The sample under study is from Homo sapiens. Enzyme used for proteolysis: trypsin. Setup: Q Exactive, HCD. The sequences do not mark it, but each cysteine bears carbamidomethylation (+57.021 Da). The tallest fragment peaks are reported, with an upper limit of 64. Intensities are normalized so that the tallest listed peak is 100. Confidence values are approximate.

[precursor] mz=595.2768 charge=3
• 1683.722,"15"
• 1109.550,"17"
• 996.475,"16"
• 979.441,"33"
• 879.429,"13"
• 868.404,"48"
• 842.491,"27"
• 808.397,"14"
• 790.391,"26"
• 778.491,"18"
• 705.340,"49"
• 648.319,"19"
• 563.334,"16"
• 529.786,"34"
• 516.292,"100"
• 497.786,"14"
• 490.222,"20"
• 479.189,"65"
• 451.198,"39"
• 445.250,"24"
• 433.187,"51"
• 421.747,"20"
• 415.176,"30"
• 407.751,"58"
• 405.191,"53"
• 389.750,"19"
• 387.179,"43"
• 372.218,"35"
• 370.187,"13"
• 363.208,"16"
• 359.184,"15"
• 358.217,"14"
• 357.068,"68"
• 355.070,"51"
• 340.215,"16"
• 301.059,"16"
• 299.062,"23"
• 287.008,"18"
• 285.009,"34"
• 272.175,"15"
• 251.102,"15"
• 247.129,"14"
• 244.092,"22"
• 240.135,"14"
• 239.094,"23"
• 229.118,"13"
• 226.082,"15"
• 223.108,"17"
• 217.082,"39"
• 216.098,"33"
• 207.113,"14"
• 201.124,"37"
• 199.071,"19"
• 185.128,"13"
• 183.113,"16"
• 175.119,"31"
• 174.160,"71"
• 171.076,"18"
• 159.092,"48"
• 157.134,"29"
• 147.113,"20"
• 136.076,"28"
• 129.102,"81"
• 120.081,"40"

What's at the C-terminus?
Lysine (K)

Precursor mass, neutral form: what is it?
That works out to 1782.809 Da: (m/z − 1.00728) × 3.

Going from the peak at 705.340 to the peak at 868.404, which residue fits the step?
The difference is 163.064, which corresponds to tyrosine (Y), residue mass 163.063.

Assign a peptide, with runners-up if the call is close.
NESGTWIQYGEEKDK (secure)

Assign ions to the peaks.
129.10 (y1-H2O); 705.34 (y6); 868.40 (y7); 159.09 (W immonium); 216.10 (a2); 979.44 (y8-NH3); 136.08 (Y immonium); 244.09 (b2); 490.22 (y8-NH3^2); 147.11 (y1); 648.32 (y5); 1109.55 (y9); 226.08 (b2-H2O)

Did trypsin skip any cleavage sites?
n = 1; after K13.

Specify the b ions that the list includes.
b2.

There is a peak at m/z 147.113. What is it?
m/z 147.113 corresponds to y1, i.e. the last residue (K), charge 1+.